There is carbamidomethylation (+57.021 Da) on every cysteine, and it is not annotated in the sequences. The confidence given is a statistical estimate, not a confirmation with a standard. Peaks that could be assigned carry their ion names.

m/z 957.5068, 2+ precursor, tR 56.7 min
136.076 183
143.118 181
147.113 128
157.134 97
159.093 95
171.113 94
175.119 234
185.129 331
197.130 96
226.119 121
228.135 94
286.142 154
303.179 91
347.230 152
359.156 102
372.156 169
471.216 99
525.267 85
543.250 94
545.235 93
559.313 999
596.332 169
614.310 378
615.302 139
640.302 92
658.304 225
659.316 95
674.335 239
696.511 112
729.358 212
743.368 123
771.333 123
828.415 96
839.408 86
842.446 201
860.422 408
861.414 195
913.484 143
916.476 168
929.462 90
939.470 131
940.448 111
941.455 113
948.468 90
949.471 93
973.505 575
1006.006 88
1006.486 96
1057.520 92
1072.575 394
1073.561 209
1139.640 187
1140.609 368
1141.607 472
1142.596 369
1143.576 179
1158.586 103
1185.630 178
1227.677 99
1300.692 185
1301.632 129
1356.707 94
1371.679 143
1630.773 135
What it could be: unassigned
Precursor neutral mass: 1912.999 Da

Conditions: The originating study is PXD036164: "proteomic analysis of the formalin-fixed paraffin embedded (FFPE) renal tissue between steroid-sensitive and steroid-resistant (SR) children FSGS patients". Sampled organism(s): Homo sapiens. The sample: material: kidney biopsy, formalin-fixed paraffin-embedded; clinical group: focal segmental glomerulosclerosis (children). Enzymatic digestion was performed using trypsin. Mass spectrometer: Q Exactive HF. Fragmentation method: HCD.